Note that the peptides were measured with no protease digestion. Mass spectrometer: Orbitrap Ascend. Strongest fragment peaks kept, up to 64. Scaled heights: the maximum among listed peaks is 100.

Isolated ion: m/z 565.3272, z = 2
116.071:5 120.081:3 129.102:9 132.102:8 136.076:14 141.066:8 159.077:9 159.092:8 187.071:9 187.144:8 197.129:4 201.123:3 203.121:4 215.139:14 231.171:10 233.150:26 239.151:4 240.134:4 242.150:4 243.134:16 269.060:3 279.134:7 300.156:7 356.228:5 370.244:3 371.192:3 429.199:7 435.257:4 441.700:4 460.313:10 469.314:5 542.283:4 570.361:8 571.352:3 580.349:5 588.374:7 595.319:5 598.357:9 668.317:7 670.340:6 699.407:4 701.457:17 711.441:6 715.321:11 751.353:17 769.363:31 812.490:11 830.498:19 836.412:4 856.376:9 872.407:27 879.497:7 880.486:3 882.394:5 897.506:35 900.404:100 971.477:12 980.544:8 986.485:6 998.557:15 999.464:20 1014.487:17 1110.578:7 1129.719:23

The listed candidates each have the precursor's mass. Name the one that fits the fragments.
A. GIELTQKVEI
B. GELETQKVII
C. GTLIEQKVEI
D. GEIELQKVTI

D
Matched b and y ions per candidate: 5 for A, 7 for B, 4 for C and 13 for D.

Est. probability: 99%
Annotated peaks: y1 132.10, a2 159.08, b2 187.07, y2-H2O 215.14, y2 233.15, b3 300.16, internal QKV 356.23, internal LQK 370.24, internal ELQ 371.19, b4 429.20, y4 460.31, internal LQKV 469.31, b5 542.28, y5-H2O 570.36, y5 588.37, b6 670.34, y6 701.46, y7-H2O 812.49, y7 830.50, b8-H2O 879.50, b8-NH3 880.49, b8 897.51, b9-H2O 980.54, b9 998.56